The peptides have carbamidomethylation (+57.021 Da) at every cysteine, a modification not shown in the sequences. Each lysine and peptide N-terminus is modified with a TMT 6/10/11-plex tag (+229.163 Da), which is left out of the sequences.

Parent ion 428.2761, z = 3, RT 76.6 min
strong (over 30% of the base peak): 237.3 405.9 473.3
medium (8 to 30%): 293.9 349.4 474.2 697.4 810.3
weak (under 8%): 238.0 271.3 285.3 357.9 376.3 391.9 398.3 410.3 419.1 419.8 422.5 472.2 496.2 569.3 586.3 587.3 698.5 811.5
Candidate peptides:
1. EPIQLPK 0.98
Molecular formula: C54[13C]8H105N11[15N]2O15; Calculated mass: 1281.8062 Da; Share of listed intensity explained: 94%; Residues the ladder does not order: E1-I3
What each peak is:
| m/z | ion |
|---|---|
| 405.9 | b5(2+) |
| 473.3 | y2 |
| 237.3 | y2(2+) |
| 349.4 | b4(2+) |
| 697.4 | b4 |
| 810.3 | b5 |
| 293.9 | y3(2+) |
| 474.2 | y2+i |
| 586.3 | y3 |
| 357.9 | y4(2+) |
| 569.3 | b3 |
| 376.3 | y1 |
| 422.5 | precursor-H2O(3+) |
| 811.5 | b5+i |
| 698.5 | b4+i |
| 587.3 | y3+i |

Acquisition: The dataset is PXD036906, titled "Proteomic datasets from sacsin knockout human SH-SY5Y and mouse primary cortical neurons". The sample under study is from Mus musculus. Proteins were digested with trypsin. Fragment ions were generated by CID. Fragment m/z values are accurate only to about 0.5.